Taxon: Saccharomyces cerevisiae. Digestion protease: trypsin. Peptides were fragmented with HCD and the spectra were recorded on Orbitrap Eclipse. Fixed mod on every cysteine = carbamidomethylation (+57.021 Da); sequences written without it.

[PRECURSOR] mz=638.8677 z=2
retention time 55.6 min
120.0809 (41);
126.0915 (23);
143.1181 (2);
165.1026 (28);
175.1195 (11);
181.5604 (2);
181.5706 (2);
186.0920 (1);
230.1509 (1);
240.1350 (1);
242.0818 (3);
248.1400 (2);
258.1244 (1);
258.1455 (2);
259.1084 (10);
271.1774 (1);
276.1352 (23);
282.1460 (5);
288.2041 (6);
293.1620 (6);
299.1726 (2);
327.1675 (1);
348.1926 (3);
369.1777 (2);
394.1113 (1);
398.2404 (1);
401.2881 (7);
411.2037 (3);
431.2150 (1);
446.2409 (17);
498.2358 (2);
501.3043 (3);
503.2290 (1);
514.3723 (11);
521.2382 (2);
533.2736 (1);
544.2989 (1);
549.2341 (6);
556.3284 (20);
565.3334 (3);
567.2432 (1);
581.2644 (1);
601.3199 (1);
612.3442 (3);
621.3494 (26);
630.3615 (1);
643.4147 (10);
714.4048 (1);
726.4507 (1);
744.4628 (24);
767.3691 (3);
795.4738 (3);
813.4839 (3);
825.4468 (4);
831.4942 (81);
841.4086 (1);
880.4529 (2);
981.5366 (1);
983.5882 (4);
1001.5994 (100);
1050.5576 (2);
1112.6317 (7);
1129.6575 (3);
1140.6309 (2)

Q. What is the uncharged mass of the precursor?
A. Take the m/z, subtract 1.00728, multiply what remains by 2, and you get 1275.721 Da.

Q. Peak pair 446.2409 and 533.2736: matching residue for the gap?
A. Observed 87.0327, residue mass 87.0320, matched to serine (S).

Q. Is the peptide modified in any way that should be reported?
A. Yes. Present: acetylation on K3.

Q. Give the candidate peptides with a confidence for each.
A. {"FQK[Acetyl]STELLIR": "near certain, 99%"}

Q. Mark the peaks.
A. Imm-F = 120.0809, Imm-K(ac)-NH3 = 126.0915, Imm-K(ac) = 143.1181, y1 = 175.1195, int K[Acetyl]S-CO = 230.1509, int K[Acetyl]S-H2O = 240.1350, a2 = 248.1400, b2-H2O = 258.1244, int K[Acetyl]S = 258.1455, b2-NH3 = 259.1084, y2-NH3 = 271.1774, b2 = 276.1352, y2 = 288.2041, int QK[Acetyl] = 299.1726, y3 = 401.2881, int STEL = 431.2150, b3 = 446.2409, y8(2+) = 501.3043, y4 = 514.3723, b4 = 533.2736, y9-H2O(2+) = 556.3284, y9(2+) = 565.3334, y5 = 643.4147, y6-H2O = 726.4507, y6 = 744.4628, y7-H2O = 813.4839, y7 = 831.4942, y8-H2O = 983.5882, y8 = 1001.5994, y9-NH3 = 1112.6317, y9 = 1129.6575

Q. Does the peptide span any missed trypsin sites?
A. No missed sites.

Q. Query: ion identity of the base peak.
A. You are looking at y8 at m/z 1001.5994, which corresponds to the last 8 residues (KSTELLIR), charge 1+.